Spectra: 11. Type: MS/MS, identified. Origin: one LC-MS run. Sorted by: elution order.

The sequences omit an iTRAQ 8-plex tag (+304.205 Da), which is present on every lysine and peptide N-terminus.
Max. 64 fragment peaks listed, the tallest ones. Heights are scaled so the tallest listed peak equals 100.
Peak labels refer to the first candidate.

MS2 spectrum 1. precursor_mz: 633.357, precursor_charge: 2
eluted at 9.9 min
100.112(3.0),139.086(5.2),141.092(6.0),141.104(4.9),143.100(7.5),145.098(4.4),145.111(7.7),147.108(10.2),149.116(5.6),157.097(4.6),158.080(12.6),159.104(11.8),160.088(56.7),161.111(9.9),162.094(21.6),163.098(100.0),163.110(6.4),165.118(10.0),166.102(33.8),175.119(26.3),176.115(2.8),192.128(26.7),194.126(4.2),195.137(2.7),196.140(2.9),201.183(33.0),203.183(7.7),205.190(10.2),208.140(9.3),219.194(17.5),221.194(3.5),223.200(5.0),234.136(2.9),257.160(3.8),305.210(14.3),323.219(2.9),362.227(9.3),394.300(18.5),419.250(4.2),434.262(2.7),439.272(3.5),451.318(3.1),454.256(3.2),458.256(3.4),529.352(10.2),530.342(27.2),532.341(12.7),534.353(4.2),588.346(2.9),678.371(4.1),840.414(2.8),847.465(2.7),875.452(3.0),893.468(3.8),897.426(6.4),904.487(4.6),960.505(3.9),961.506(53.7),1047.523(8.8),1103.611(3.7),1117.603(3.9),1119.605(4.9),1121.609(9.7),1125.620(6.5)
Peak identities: 175.119 y1 +R | 588.346 y6 | 847.465 y9 +STA | 904.487 y10 +G | 362.227 b1 +G | 419.250 b2 +G | 678.371 b5 +STA | 893.468 b8 +AGS | 257.160 y2-17 | 875.452 b8-18 | 305.210 cleaved tag
Rank 1: GGSTAAGSVVR, probable
PTMs: only the fixed ones
Cleavages seen: 5 of 10
Taxon: Acanthochromis polyacanthus

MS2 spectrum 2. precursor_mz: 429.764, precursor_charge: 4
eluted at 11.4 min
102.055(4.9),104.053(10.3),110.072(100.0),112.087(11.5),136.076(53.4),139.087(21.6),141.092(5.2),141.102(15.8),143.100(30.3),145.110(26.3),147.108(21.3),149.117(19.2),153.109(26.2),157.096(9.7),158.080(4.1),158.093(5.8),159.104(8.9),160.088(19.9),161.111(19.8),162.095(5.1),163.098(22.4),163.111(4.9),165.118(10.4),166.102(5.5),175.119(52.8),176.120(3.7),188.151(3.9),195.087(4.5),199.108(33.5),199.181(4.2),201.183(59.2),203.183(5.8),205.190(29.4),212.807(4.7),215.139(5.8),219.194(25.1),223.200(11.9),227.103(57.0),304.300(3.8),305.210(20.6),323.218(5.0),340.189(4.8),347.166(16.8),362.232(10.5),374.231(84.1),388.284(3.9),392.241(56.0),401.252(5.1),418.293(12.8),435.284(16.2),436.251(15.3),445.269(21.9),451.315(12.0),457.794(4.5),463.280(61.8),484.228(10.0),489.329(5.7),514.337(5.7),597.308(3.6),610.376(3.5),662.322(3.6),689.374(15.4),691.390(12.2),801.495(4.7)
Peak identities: 175.119 y1 +R | 801.495 y4 +GHK | 401.252 y4^2+ | 457.794 y5^2+ +I | 514.337 y6^2+ +I | 392.241 b1 +S | 463.280 b2 +A | 689.374 b4 +PE | 158.093 y1-17 | 445.269 b2-18 | 435.284 a2 | 102.055 Imm-E | 110.072 Imm-H | 112.087 Imm-R-17 | 305.210 cleaved tag
Rank 1: SAPEIIGHKR, confident
PTMs: only the fixed ones
Cleavages seen: 6 of 9
Taxon: Acanthochromis polyacanthus

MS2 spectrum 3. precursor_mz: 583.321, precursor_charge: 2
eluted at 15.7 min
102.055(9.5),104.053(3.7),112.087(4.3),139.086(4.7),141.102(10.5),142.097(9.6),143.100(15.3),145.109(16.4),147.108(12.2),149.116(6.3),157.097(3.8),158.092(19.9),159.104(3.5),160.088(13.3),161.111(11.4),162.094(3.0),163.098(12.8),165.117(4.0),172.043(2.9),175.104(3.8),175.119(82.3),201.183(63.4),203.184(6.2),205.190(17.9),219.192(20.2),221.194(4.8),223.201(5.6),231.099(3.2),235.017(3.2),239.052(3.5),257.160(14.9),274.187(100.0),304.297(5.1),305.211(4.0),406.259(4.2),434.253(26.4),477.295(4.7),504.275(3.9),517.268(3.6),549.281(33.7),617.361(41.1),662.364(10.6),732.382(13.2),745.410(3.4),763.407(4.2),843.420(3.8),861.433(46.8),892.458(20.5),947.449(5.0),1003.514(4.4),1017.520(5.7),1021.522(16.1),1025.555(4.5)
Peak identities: 175.119 y1 +R | 274.187 y2 +V | 504.275 y4 +TE | 617.361 y5 +L | 732.382 y6 +D | 434.253 b1 +E | 549.281 b2 +D | 662.364 b3 +L | 763.407 b4 +T | 892.458 b5 +E | 158.092 y1-17 | 257.160 y2-17 | 745.410 b4-18 | 406.259 a1 | 231.099 TE internal | 102.055 Imm-E | 112.087 Imm-R-17 | 305.211 cleaved tag
Rank 1: EDLTEVR, confident
PTMs: only the fixed ones
Cleavages seen: 6 of 6

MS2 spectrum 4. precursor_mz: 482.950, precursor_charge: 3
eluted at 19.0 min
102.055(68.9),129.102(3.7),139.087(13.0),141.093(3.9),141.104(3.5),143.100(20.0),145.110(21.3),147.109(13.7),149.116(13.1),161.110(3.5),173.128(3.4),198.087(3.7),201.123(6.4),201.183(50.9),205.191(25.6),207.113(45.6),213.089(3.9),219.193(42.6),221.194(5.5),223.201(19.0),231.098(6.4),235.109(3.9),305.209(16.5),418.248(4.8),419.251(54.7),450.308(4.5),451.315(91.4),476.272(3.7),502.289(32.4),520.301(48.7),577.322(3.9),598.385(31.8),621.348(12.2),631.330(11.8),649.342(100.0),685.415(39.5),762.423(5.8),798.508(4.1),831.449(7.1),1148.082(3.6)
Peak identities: 451.315 y1 +K | 598.385 y2 +F | 685.415 y3 +S | 798.508 y4 +I | 419.251 b1 +N | 520.301 b2 +T | 649.342 b3 +E | 762.423 b4 +I | 502.289 b2-18 | 631.330 b3-18 | 831.449 b5-18 | 621.348 a3 | 173.128 IS-28 internal | 201.123 IS internal | 231.098 TE internal | 102.055 Imm-E | 305.209 cleaved tag
Rank 1: NTEISFK, confident
PTMs: only the fixed ones
Cleavages seen: 6 of 6
Taxon: Acanthochromis polyacanthus

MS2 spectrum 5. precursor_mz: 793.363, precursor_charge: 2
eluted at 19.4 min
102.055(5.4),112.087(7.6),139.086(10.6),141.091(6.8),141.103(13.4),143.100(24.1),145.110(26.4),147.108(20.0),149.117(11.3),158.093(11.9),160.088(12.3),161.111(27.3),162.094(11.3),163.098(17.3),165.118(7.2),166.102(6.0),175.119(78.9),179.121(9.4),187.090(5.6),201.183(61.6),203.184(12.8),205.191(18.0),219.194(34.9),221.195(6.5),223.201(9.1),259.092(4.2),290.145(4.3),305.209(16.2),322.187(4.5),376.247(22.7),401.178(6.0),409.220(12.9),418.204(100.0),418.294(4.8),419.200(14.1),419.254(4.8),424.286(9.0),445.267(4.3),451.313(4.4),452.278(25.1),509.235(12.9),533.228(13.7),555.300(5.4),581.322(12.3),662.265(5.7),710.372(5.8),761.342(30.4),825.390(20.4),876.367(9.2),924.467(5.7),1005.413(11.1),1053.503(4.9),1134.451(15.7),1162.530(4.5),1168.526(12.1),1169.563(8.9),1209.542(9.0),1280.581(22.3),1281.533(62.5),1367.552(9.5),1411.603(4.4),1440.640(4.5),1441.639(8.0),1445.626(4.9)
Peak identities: 175.119 y1 +R | 418.204 y4 +GGE | 533.228 y5 +D | 662.265 y6 +E | 761.342 y7 +V | 876.367 y8 +D | 1005.413 y9 +E | 1134.451 y10 +E | 452.278 b1 +F | 581.322 b2 +E | 710.372 b3 +E | 825.390 b4 +D | 924.467 b5 +V | 1053.503 b6 +E | 1168.526 b7 +D | 1411.603 b10 +GGE | 158.093 y1-17 | 401.178 y4-17 | 424.286 a1 | 102.055 Imm-E | 112.087 Imm-R-17 | 305.209 cleaved tag
Rank 1: FEEDVEDGGER, confident
PTMs: only the fixed ones
Cleavages seen: 8 of 10

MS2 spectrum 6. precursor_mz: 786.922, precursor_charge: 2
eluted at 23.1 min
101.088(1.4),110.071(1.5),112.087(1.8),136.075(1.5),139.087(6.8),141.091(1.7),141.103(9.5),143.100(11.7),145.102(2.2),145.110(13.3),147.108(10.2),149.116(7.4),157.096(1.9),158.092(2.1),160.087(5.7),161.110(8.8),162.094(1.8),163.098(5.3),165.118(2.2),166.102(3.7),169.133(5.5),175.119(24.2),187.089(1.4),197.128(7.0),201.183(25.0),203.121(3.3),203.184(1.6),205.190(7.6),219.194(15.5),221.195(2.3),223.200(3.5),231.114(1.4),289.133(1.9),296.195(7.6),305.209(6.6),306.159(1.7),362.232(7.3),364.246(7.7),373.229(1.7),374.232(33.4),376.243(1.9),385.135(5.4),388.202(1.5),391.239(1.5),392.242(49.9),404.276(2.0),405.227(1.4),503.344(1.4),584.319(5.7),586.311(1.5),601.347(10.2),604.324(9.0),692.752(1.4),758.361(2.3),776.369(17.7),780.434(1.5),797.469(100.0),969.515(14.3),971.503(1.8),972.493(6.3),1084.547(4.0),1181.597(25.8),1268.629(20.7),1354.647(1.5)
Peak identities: 175.119 y1 +R | 306.159 y2 +M | 405.227 y3 +V | 601.347 y5 +PV | 797.469 y7 +PV | 969.515 y9 +GD | 1084.547 y10 +D | 1181.597 y11 +P | 392.242 b1 +S | 604.324 b3 +PD | 776.369 b5 +GD | 972.493 b7 +PV | 158.092 y1-17 | 289.133 y2-17 | 388.202 y3-17 | 584.319 y5-17 | 586.311 b3-18 | 758.361 b5-18 | 364.246 a1 | 169.133 PV-28 internal | 197.128 PV internal | 203.121 VM-28 internal | 231.114 VM internal | 296.195 VPV internal | 385.135 PDGD internal | 112.087 Imm-R-17
Rank 1: SPDGDPVPVVMR, confident
PTMs: only the fixed ones
Cleavages seen: 8 of 11

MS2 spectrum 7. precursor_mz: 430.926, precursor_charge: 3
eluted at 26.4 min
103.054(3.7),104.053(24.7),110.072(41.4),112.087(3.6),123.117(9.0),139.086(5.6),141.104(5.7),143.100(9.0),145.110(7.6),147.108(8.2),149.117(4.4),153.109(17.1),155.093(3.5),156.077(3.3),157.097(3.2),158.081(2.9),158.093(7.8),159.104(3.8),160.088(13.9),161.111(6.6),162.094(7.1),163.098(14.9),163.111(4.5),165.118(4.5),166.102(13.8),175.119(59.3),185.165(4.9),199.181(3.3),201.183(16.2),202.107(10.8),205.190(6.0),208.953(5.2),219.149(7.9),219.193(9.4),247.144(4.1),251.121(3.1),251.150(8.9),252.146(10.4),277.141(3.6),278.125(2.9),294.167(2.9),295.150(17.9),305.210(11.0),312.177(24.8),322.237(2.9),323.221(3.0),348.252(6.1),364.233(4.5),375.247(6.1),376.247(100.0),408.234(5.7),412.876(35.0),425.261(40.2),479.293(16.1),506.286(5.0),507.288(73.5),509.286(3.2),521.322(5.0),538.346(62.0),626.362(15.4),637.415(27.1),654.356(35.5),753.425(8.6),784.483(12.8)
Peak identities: 175.119 y1 +R | 312.177 y2 +H | 425.261 y3 +L | 538.346 y4 +L | 637.415 y5 +V | 784.483 y6 +F | 376.247 b1 +A | 507.288 b2 +M | 654.356 b3 +F | 753.425 b4 +V | 158.093 y1-17 | 294.167 y2-18 | 295.150 y2-17 | 408.234 y3-17 | 521.322 y4-17 | 348.252 a1 | 479.293 a2 | 626.362 a3 | 219.149 FV-28 internal | 247.144 FV internal | 251.150 LH internal | 364.233 LLH internal | 104.053 Imm-M | 110.072 Imm-H | 112.087 Imm-R-17 | 305.210 cleaved tag
Rank 1: AMFVLLHR, confident
PTMs: only the fixed ones
Cleavages seen: 7 of 7
Taxon: Acanthochromis polyacanthus

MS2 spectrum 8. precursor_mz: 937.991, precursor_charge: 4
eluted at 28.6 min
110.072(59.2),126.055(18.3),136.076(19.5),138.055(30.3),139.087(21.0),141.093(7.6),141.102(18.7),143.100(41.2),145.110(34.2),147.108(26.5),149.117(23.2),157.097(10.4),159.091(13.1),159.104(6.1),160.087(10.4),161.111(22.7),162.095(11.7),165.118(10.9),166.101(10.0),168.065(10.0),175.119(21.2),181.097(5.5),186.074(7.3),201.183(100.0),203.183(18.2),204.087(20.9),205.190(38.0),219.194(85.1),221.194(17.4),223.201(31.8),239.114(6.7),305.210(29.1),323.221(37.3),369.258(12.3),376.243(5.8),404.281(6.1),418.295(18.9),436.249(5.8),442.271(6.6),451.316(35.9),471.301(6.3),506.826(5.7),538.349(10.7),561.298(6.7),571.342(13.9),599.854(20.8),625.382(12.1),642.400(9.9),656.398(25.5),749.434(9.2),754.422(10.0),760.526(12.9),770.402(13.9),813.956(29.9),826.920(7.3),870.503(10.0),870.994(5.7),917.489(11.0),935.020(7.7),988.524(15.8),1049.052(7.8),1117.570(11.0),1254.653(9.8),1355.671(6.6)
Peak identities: 451.316 y1 +K | 538.349 y2 +S | 625.382 y3 +S | 754.422 y4 +E | 917.489 y5 +Y | 988.524 y6 +A | 1117.570 y7 +E | 1355.671 y9 +TH | 826.920 y12^2+ +PTV | 369.258 b1^2+ +K | 471.301 b3^2+ +GF | 506.826 b4^2+ +A | 571.342 b5^2+ +E | 599.854 b6^2+ +G | 656.398 b7^2+ +L | 749.434 b8^2+ +W | 813.956 b9^2+ +E | 870.503 b10^2+ +I | 935.020 b11^2+ +E | 1049.052 b13^2+ +NN | 110.072 Imm-H | 136.076 Imm-Y | 159.091 Imm-W | 305.210 cleaved tag
Rank 1: KGFAEGLWEIENNPTVTHEAYESSK, confident
PTMs: only the fixed ones
Cleavages seen: 19 of 24
Taxon: Acanthochromis polyacanthus

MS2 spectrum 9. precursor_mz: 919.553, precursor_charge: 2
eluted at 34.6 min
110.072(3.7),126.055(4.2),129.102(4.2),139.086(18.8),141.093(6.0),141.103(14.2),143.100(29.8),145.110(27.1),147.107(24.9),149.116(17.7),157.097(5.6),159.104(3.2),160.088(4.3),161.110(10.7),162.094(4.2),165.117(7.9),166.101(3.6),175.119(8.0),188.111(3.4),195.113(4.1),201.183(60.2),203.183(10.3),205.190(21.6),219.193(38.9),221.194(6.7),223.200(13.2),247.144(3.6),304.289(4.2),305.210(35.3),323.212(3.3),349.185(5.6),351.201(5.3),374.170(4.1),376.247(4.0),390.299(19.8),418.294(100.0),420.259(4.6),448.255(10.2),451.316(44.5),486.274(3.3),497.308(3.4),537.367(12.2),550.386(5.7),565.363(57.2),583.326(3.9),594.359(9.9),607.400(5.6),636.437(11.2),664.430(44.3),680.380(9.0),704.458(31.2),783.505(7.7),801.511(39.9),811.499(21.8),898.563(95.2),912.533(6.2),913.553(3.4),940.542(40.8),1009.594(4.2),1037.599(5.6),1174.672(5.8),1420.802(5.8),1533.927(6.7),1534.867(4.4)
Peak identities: 451.316 y1 +K | 550.386 y2 +V | 607.400 y3 +G | 704.458 y4 +P | 801.511 y5 +P | 898.563 y6 +P | 1174.672 y8 +FE | 1420.802 y10 +FV | 418.294 b1 +I | 565.363 b2 +F | 664.430 b3 +V | 811.499 b4 +F | 940.542 b5 +E | 1037.599 b6 +P | 1009.594 y7-18 | 390.299 a1 | 537.367 a2 | 636.437 a3 | 783.505 a4 | 129.102 GV-28 internal | 157.097 GV internal | 195.113 PP internal | 247.144 FV internal | 349.185 PPPG internal | 351.201 PPGV internal | 374.170 FEP internal | 448.255 PPPGV internal | 305.210 cleaved tag
Rank 1: IFVFEPPPGVK, confident
PTMs: only the fixed ones
Cleavages seen: 10 of 10
Taxon: Acanthochromis polyacanthus

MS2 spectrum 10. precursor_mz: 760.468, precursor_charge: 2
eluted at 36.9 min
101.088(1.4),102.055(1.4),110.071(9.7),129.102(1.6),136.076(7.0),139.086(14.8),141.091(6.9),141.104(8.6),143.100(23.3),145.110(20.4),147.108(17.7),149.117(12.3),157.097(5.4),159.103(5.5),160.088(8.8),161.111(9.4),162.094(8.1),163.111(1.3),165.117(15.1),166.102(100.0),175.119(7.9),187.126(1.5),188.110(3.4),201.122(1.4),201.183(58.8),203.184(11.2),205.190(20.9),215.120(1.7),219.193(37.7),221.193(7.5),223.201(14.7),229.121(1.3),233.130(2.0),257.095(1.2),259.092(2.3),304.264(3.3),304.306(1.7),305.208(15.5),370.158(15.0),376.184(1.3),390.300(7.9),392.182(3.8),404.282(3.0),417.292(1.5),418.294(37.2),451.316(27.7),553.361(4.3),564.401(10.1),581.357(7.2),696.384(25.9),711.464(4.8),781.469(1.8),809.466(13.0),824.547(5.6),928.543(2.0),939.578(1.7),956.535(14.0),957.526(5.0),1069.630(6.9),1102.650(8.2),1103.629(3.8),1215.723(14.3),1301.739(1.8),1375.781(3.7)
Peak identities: 451.316 y1 +K | 564.401 y2 +L | 711.464 y3 +F | 824.547 y4 +L | 939.578 y5 +D | 1102.650 y6 +Y | 418.294 b1 +L | 581.357 b2 +Y | 696.384 b3 +D | 809.466 b4 +L | 956.535 b5 +F | 1069.630 b6 +L | 390.300 a1 | 553.361 a2 | 781.469 a4 | 928.543 a5 | 376.184 DLF internal | 392.182 YDL internal | 136.076 Imm-Y | 305.208 cleaved tag
Rank 1: LYDLFLK, confident
PTMs: only the fixed ones
Cleavages seen: 6 of 6
Taxon: Acanthochromis polyacanthus

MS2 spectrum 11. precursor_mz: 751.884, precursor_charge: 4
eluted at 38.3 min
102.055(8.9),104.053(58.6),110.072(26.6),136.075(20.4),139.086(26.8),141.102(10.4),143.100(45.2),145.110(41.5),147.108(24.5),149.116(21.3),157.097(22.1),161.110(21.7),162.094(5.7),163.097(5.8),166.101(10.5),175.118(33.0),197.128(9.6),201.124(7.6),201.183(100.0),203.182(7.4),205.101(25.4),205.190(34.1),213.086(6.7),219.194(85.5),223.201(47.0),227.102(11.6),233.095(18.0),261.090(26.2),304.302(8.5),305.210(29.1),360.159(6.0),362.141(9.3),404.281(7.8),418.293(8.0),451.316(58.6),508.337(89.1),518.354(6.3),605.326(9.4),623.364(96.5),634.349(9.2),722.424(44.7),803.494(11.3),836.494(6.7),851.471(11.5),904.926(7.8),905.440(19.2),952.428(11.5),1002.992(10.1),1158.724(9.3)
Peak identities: 451.316 y1 +K | 508.337 y2 +G | 623.364 y3 +D | 722.424 y4 +V | 851.471 y5 +E | 952.428 b6 | 1002.992 b15-18^2+ | 360.159 MEV internal | 102.055 Imm-E | 104.053 Imm-M | 305.210 cleaved tag
Rank 1: GNEMSEVLRDFPELTMEVDGK, probable
PTMs: only the fixed ones
Cleavages seen: 6 of 20

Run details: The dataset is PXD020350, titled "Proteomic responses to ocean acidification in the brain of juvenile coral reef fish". organism=Acanthochromis polyacanthus. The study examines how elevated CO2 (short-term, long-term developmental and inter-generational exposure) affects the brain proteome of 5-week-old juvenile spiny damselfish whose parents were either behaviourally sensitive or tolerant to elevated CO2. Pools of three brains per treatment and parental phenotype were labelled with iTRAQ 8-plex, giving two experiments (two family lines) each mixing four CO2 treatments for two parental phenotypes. Experimental condition: material: whole brain; time: juvenile, 5 weeks old; extract: protein, tryptic peptides, SCX fractionated; mixed channels: control and elevated CO2 (short-term, long-term, inter-generational) for sensitive and tolerant parental phenotypes. Protease used: trypsin. The experiment used Q Exactive HF as its mass spectrometer.